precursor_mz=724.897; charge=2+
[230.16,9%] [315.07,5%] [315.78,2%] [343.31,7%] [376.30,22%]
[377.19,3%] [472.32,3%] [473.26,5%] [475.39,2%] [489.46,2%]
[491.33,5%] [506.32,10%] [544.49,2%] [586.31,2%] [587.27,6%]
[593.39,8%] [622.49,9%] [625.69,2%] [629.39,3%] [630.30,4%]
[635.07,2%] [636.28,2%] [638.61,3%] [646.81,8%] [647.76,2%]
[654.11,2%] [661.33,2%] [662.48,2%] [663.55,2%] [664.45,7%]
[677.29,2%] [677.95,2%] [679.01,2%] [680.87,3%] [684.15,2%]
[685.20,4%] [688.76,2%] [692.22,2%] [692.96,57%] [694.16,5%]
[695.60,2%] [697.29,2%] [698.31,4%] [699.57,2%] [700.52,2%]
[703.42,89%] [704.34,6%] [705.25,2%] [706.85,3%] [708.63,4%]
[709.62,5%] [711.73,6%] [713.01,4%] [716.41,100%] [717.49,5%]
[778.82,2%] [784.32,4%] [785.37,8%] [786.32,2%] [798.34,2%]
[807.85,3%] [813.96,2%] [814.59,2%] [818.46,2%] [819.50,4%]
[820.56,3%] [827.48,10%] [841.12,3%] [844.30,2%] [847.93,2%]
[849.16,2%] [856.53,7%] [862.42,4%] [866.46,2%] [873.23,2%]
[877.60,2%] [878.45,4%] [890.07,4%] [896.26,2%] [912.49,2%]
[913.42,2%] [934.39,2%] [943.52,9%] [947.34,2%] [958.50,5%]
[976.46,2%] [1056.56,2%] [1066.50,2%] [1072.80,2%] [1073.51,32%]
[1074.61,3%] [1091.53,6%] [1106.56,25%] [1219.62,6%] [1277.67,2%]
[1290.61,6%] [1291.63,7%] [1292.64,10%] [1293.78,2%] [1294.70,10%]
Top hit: (tmt)-IYSAYMDK(tmt) (very strong)
Chemical formula: C61[13C]8H107N11[15N]2O18S
Calculated monoisotopic mass: 1447.7787 Da
Share of listed intensity explained: 27%
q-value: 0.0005
Organism: Homo sapiens
Labelled peaks:
y1+: 376.30
y2+: 491.33
y3+: 622.49
y4+: 785.37
y5+: 856.53
y6+: 943.52
y6++: 472.32
y7+: 1106.56
b1+: 343.31
b2+: 506.32
b3+: 593.39
b4+: 664.45
b5+: 827.48
b6+: 958.50
b7+: 1073.51
y2-H2O+: 473.26
y1+ isotope: 377.19
y4+ isotope: 786.32
b7+ isotope: 1074.61

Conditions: Organism: Homo sapiens. Proteins were cut into peptides with trypsin. Instrument and fragmentation method: Orbitrap Fusion Lumos, CID. Fragment tolerance: 0.5 m/z.